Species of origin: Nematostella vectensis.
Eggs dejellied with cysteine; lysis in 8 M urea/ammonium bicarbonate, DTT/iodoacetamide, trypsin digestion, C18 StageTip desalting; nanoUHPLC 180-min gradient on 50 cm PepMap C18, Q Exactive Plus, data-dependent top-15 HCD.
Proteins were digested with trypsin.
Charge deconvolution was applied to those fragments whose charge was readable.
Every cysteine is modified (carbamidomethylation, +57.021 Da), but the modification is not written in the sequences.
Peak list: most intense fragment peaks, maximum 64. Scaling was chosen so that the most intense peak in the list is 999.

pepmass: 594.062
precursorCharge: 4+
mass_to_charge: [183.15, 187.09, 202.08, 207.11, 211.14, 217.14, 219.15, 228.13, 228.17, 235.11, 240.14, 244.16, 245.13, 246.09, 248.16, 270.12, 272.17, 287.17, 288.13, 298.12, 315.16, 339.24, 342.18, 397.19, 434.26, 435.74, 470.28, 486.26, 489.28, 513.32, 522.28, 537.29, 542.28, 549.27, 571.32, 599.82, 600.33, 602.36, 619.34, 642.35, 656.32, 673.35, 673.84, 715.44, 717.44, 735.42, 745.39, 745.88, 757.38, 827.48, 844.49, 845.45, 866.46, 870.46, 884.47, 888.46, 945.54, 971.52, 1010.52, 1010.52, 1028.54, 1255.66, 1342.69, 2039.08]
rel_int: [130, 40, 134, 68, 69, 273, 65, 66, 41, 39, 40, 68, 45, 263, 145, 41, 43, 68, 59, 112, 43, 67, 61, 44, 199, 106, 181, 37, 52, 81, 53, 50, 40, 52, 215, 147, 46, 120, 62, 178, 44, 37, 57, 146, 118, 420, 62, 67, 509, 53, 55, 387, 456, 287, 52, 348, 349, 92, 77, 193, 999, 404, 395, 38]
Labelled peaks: y2 = 248.16, y4 = 434.26, y5 = 571.32, y6 = 642.35, y7 = 757.38, y8 = 870.46, y8^2+ = 435.74, y9 = 971.52, y9^2+ = 486.26, y10 = 1028.54, y12^2+ = 599.82, y13 = 1255.66, y14 = 1342.69, y15^2+ = 745.39, b7 = 884.47, b12^2+ = 673.35, b16^2+ = 866.46, y10-H2O = 1010.52, y13-H2O^2+ = 619.34, b2-H2O = 298.12, b3-H2O = 397.19, b6-H2O = 735.42, a2 = 288.13, int PI-CO = 183.15, int SGG = 202.08, int FS-CO = 207.11, int PI = 211.14, int IM-CO = 217.14, int GGL = 228.13, int VK = 228.17, int FS = 235.11, int IM = 245.13, int SGGL = 315.16, int KPI = 339.24, int PIM = 342.18, int KPIM = 470.28
ID: EWVKPIMFSGGLGTIDAHSVTK (prob. 99%)
Molecular formula: C108H169N27O31S
Theoretical neutral mass: 2372.2199 Da
Share of listed intensity explained: 69%
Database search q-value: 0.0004
Protein: Phosphoribosylformylglycinamidine synthase (NEMVEDRAFT_v1g79992, A7RFF5)
Position in protein: 437-458
Protein's organism: Nematostella vectensis
Order not fixed by the main ion series: E1-M7, G11-L12, S19-V20, T21-K22